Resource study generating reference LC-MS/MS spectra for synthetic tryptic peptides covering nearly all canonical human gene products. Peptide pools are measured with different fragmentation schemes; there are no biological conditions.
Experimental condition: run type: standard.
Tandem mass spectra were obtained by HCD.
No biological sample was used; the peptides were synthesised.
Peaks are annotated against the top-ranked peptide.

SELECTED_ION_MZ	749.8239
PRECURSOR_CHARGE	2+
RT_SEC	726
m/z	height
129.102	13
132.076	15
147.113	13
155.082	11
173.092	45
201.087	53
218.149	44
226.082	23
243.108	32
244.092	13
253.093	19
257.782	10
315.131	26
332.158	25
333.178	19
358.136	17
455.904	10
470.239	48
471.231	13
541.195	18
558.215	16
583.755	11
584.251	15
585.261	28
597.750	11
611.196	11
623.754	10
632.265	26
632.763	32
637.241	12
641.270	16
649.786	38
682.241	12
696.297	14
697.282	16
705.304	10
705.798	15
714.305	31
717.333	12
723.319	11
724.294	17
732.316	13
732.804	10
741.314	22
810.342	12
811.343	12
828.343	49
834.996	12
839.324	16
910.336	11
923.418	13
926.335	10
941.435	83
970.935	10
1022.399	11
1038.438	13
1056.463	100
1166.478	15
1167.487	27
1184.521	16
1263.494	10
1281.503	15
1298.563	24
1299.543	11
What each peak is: [(1056.463, "y9"), (941.435, "y8"), (201.087, "b2"), (828.343, "y7"), (470.239, "y4"), (173.092, "a2"), (218.149, "y2"), (649.786, "y11^2"), (243.108, "internal NQ"), (714.305, "y6"), (585.261, "y5"), (1167.487, "y10-NH3"), (315.131, "b3"), (1298.563, "y11"), (226.082, "internal EN-H2O"), (741.314, "precursor-NH3^2"), (333.178, "y3"), (253.093, "internal DH"), (541.195, "b5-NH3"), (358.136, "internal NQD"), (1184.521, "y10"), (558.215, "b5"), (697.282, "y6-NH3"), (641.270, "y11-NH3^2"), (584.251, "y10-NH3^2"), (705.798, "y12-NH3^2"), (1281.503, "b11"), (1166.478, "b10"), (696.297, "y6-H2O"), (923.418, "y8-H2O"), (1038.438, "y9-H2O"), (147.113, "y1"), (129.102, "y1-H2O"), (244.092, "internal EN"), (811.343, "y7-H2O isotope"), (810.342, "y7-H2O"), (583.755, "y10-H2O^2"), (1263.494, "b11-H2O"), (705.304, "y12-H2O^2")]
Plausible peptides:
- AENQDLNEDHDAK | near certain
Chemical formula: C59H91N19O27
Monoisotopic mass: 1497.6332 Da
Mass error: +0.0 ppm
Matched intensity: 74%
Measured neutral mass: 1497.633 Da
Order not shown by the fragments: A1-E2